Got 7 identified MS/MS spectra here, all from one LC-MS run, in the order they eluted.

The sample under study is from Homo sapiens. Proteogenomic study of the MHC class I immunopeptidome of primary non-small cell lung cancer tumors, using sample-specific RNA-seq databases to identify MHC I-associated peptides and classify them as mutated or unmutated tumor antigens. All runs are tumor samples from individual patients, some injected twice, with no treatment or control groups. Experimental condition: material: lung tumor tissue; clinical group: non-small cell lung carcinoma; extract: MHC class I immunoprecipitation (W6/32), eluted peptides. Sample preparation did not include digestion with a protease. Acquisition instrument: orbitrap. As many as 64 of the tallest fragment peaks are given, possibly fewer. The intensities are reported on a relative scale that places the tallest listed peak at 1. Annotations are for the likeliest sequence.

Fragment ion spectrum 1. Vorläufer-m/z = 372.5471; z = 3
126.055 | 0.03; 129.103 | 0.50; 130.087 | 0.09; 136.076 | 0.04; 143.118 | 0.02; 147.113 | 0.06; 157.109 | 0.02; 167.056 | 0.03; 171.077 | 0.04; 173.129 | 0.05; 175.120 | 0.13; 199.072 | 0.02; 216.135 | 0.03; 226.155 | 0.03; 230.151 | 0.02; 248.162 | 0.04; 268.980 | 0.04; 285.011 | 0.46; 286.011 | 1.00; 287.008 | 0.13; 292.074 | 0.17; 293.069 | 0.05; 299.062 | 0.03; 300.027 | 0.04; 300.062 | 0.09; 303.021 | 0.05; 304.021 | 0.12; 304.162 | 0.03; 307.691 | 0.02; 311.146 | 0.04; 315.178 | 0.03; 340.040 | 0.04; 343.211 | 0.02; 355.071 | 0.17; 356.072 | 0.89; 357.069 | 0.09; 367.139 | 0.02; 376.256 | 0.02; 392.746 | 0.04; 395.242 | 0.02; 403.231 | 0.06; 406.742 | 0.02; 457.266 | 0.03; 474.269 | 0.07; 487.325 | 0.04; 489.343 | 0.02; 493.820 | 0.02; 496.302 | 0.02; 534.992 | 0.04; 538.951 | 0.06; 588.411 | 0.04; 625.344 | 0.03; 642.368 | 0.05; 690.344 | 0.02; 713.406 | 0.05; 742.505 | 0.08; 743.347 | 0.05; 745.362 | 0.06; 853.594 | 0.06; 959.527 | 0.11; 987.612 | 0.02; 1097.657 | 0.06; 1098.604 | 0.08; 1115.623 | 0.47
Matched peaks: [(157.109, "y(1)-H2O"), (175.120, "y(1)"), (248.162, "b(4)-H2O^2+"), (304.162, "y(2)"), (403.231, "y(3)"), (406.742, "b(7)^2+"), (474.269, "y(4)"), (496.302, "b(4)-NH3"), (625.344, "b(5)-NH3"), (642.368, "b(5)"), (690.344, "y(6)"), (713.406, "b(6)"), (959.527, "y(8)"), (1115.623, "p")]
Call: RLRSEAVER 90%
Molecular formula: C45H82N18O15
Protein match: UBX domain-containing protein 6 (UBXN6, Q9BZV1)

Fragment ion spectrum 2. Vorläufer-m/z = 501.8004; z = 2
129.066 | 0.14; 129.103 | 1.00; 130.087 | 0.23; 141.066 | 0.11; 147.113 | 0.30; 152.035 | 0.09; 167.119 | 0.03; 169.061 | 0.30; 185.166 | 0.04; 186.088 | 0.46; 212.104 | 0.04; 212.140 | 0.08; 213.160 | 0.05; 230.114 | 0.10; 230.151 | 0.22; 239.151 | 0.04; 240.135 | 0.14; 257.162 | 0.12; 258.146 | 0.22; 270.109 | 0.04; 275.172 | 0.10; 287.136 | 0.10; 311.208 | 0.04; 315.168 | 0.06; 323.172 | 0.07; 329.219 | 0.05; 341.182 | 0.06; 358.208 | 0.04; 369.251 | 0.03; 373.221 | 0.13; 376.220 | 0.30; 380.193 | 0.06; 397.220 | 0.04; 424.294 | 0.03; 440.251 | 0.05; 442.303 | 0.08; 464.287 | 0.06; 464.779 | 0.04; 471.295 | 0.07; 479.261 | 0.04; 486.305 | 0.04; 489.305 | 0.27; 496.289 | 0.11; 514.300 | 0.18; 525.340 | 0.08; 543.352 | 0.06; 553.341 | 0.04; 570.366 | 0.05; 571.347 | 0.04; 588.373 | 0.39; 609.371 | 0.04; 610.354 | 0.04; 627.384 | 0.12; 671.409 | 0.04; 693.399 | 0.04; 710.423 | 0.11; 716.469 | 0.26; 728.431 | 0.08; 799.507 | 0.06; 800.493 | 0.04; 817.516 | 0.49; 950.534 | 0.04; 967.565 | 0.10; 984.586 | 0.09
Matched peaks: [(129.103, "y(1)-H2O"), (130.087, "y(1)-NH3"), (147.113, "y(1)"), (169.061, "b(2)-NH3"), (185.166, "int. VL-CO"), (186.088, "b(2)"), (212.104, "int. QT-H2O"), (212.140, "int. TK-H2O"), (213.160, "int. VL"), (230.114, "int. QT"), (230.151, "int. TK"), (257.162, "y(2)-H2O"), (258.146, "y(2)-NH3"), (270.109, "b(3)-NH3"), (275.172, "y(2)"), (287.136, "b(3)"), (311.208, "int. TKV-H2O"), (329.219, "int. TKV"), (358.208, "y(3)-H2O"), (376.220, "y(3)"), (397.220, "b(4)-H2O"), (442.303, "int. TKVL"), (464.287, "y(8)-H2O^2+"), (464.779, "y(8)-NH3^2+"), (471.295, "y(4)-H2O"), (486.305, "a(5)"), (489.305, "y(4)"), (496.289, "b(5)-H2O"), (514.300, "b(5)"), (570.366, "y(5)-H2O"), (571.347, "y(5)-NH3"), (588.373, "y(5)"), (609.371, "b(6)-H2O"), (610.354, "b(6)-NH3"), (627.384, "b(6)"), (710.423, "b(7)-H2O"), (716.469, "y(6)"), (728.431, "b(7)"), (799.507, "y(7)-H2O"), (800.493, "y(7)-NH3"), (817.516, "y(7)")]
Call: GQTKVLTQK 99%
Molecular formula: C43H79N13O14
Protein match: Thioredoxin-interacting protein (TXNIP, Q9H3M7)

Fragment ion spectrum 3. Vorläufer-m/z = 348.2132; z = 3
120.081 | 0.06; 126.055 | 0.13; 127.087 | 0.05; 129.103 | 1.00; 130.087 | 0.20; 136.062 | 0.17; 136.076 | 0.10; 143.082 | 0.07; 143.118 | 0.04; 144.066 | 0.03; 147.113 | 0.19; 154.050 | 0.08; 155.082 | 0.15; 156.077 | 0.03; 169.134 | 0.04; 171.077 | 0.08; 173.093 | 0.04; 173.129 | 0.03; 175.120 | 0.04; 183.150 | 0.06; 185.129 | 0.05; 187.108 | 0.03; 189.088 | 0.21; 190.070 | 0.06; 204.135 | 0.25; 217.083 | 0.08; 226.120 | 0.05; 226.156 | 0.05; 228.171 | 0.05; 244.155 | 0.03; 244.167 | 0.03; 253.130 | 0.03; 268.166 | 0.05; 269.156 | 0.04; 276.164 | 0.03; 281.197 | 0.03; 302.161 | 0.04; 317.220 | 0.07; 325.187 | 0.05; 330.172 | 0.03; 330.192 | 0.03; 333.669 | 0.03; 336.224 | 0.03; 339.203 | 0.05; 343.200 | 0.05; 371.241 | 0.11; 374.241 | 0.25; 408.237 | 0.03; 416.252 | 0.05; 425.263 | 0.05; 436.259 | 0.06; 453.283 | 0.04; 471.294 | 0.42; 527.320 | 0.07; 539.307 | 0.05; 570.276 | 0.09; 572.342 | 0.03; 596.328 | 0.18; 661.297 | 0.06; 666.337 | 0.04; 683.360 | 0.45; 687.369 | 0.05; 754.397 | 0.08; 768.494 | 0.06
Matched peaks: [(129.103, "y(1)-H2O"), (130.087, "y(1)-NH3"), (147.113, "y(1)"), (187.108, "y(2)-NH3"), (204.135, "y(2)"), (228.171, "b(2)"), (268.166, "int. PGL"), (317.220, "y(3)"), (325.187, "int. PGLG"), (343.200, "int. VKD"), (374.241, "y(4)"), (408.237, "y(8)^2+"), (453.283, "b(4)-H2O"), (471.294, "b(4)"), (572.342, "b(5)"), (687.369, "y(7)")]
Call: KVKDTPGLGK 99%
Molecular formula: C46H83N13O14
Protein match: Kinesin-like protein KIF26B (KIF26B, Q2KJY2)

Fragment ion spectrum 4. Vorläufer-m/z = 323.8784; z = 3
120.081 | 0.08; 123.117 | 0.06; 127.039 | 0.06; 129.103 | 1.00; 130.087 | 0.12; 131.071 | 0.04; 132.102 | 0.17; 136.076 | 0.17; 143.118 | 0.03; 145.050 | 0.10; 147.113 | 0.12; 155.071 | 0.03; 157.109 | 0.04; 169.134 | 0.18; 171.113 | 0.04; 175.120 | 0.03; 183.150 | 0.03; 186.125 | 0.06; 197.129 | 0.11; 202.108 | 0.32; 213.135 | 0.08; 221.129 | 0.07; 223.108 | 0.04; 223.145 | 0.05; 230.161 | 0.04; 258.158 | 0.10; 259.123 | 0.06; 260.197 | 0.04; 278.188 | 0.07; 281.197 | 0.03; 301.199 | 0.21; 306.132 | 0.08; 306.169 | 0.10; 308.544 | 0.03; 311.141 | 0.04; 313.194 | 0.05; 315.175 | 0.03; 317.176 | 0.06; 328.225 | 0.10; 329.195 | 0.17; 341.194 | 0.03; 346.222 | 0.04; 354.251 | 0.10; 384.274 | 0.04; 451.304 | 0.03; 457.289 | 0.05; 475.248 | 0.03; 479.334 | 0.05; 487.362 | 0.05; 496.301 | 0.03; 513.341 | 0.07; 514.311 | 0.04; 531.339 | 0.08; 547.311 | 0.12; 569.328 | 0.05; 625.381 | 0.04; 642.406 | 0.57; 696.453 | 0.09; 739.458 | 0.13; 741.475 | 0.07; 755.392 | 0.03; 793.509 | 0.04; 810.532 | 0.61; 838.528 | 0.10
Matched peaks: [(132.102, "y(1)"), (230.161, "a(2)"), (258.158, "b(2)"), (301.199, "a(3)"), (313.194, "b(6)-NH3^2+"), (328.225, "y(3)"), (329.195, "b(3)"), (457.289, "b(4)"), (496.301, "b(5)-H2O"), (513.341, "y(5)"), (514.311, "b(5)"), (625.381, "b(6)-NH3"), (642.406, "b(6)"), (739.458, "b(7)"), (810.532, "a(8)"), (838.528, "b(8)")]
Call: RTAKGKPVL 99%
Molecular formula: C43H80N14O11
Protein match: L-aminoadipate-semialdehyde dehydrogenase-phosphopantetheinyl transferase (AASDHPPT, Q9NRN7)

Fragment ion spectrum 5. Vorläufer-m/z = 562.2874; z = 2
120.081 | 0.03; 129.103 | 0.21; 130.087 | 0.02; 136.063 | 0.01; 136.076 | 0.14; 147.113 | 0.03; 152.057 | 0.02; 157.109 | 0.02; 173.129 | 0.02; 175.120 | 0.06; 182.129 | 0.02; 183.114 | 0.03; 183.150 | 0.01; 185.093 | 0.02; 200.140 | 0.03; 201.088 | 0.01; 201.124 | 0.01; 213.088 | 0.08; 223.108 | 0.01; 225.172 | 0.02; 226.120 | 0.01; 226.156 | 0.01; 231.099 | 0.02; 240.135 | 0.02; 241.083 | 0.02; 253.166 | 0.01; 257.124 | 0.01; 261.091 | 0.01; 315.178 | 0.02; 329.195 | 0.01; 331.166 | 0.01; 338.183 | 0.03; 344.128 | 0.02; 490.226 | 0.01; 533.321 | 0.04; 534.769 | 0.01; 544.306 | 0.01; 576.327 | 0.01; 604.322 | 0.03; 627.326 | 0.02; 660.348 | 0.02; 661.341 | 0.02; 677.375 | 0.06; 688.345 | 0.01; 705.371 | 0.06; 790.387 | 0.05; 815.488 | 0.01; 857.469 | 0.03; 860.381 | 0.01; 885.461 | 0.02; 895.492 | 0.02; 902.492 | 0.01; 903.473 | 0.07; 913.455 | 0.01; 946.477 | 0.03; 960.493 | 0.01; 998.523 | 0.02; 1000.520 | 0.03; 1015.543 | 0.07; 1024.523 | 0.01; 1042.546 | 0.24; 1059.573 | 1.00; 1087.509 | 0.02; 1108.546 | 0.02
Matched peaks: [(136.076, "imm(Y)"), (157.109, "y(1)-H2O"), (175.120, "y(1)"), (253.166, "b(2)-NH3"), (576.327, "a(5)"), (604.322, "b(5)"), (627.326, "y(6)-CH4SO"), (677.375, "a(6)"), (688.345, "b(6)-NH3"), (705.371, "b(6)"), (790.387, "y(7)-CH4SO"), (885.461, "b(8)-CH4SO"), (903.473, "y(8)-CH4SO")]
Call: RLYGNTPM(ox)R 90%
Molecular formula: C47H78N16O14S
Protein match: Bridge-like lipid transfer protein family member 2 (BLTP2, Q14667)

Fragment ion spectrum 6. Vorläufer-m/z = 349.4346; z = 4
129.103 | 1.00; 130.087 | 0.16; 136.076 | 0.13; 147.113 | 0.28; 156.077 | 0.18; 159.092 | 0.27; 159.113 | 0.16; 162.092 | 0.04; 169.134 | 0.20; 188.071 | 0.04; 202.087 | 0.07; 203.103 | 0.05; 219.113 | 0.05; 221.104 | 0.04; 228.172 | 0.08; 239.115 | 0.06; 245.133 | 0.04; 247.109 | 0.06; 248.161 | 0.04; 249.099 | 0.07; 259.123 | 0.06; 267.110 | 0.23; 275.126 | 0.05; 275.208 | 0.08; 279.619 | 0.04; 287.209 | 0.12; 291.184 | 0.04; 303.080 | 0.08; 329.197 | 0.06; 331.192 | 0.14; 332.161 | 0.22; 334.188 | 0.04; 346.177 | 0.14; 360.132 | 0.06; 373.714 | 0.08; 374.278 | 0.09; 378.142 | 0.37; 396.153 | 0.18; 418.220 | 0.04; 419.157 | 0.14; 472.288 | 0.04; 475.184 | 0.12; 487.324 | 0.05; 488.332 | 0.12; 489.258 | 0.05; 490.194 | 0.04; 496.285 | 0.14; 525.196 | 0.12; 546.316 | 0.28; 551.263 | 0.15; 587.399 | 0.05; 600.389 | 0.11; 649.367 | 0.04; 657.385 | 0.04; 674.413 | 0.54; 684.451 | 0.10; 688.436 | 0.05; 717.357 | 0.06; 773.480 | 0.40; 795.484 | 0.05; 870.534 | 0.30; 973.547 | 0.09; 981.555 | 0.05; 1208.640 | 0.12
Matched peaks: [(159.092, "imm(W)"), (239.115, "a(2)"), (249.099, "b(2)-H2O"), (267.110, "b(2)"), (329.197, "y(5)-NH3^2+"), (378.142, "b(3)-H2O"), (396.153, "b(3)"), (418.220, "y(3)"), (489.258, "b(8)^2+"), (525.196, "b(4)"), (546.316, "y(4)"), (657.385, "y(5)-NH3"), (674.413, "y(5)"), (773.480, "y(6)"), (870.534, "y(7)")]
Call: HEEEPVKKRGW 99%
Molecular formula: C62H95N19O18
Protein match: SWI/SNF-related matrix-associated actin-dependent regulator of chromatin subfamily E member 1-related (HMG20B, Q9P0W2)

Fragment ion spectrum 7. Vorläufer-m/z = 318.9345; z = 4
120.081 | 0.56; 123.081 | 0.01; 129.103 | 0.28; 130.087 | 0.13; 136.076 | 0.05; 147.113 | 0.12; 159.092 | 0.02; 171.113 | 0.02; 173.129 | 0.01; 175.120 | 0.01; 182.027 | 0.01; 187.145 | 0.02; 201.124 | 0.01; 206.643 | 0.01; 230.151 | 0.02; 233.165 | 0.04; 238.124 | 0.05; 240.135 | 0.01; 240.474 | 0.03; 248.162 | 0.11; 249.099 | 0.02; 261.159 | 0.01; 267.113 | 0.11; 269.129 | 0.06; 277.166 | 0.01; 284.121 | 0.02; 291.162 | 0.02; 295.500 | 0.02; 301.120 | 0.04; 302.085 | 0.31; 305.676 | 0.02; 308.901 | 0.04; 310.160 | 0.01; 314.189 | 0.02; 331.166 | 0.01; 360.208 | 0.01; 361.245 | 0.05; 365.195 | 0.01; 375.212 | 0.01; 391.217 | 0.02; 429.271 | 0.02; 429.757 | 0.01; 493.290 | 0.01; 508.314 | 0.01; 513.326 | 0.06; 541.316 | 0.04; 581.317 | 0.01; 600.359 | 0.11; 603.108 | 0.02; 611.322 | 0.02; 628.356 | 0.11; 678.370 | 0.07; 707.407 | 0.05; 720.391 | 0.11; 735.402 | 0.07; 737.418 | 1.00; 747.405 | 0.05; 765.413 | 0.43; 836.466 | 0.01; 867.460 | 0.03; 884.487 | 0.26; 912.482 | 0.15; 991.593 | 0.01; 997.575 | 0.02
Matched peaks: [(120.081, "b(2)-NH3^2+"), (129.103, "y(1)-H2O"), (130.087, "y(1)-NH3"), (147.113, "y(1)"), (206.643, "b(3)^2+"), (230.151, "y(2)-H2O"), (248.162, "y(2)"), (305.676, "b(5)-H2O^2+"), (314.189, "y(5)-H2O^2+"), (361.245, "y(3)"), (508.314, "y(4)"), (513.326, "a(4)"), (541.316, "b(4)"), (600.359, "a(5)"), (611.322, "b(5)-NH3"), (628.356, "b(5)"), (737.418, "a(6)"), (747.405, "b(6)-H2O"), (765.413, "b(6)"), (884.487, "a(7)"), (912.482, "b(7)")]
Call: RVRESHFLTK 99%
Molecular formula: C56H93N19O15
Protein match: Protein NYNRIN (NYNRIN, Q9P2P1)